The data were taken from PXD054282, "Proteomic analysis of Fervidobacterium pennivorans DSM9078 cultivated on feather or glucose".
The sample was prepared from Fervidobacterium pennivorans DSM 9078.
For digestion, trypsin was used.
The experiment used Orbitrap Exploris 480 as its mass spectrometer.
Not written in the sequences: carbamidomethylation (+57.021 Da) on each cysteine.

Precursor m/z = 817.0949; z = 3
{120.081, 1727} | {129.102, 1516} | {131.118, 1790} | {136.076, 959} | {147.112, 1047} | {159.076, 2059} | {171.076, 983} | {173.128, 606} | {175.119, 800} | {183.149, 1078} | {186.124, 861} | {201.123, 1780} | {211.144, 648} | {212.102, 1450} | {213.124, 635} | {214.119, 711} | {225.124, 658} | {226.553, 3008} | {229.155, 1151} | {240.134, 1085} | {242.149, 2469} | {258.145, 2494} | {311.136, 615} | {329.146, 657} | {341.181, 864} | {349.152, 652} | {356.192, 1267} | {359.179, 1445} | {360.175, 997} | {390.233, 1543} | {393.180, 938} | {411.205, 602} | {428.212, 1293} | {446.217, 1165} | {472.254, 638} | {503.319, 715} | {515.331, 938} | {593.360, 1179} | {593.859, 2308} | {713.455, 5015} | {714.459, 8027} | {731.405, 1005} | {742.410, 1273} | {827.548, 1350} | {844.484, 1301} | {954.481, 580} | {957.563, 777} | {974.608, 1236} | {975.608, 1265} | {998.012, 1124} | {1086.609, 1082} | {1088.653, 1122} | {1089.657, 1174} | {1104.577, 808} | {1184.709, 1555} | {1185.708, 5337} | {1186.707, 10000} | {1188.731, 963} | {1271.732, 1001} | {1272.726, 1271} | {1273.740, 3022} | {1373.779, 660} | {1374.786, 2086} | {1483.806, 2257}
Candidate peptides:
* LQNVSFNYPDGKEILTDLNLR | 0.99
Mods: none | Chemical formula: C109H173N29O35 | Theoretical neutral mass: 2448.2649 Da | Precursor error: -0.8 ppm | Matched intensity: 20% | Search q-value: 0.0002 | Protein: ABC-type multidrug transport system, ATPase and permease component (Ferpe_1073, H9UCD6) | Residues: 332-352 | Organism: Fervidobacterium pennivorans | Measured neutral mass: 2448.263 Da | Order not fixed by the main ion series: L1-Q2, S5-Y8, P9-D10, G11-K12, T16-D17, L18-L20
Matched peaks:
175.119 → y1+
515.331 → y4+
731.405 → y6+
844.484 → y7+
957.563 → y8+
1086.609 → y9+
1271.732 → y11+
1483.806 → y13+
742.410 → y13++
998.012 → y17++
1104.577 → y19++
242.149 → b2+
356.192 → b3+
225.124 → b2-NH3+
120.081 → imm. F
136.076 → imm. Y
1272.726 → y11+ iso1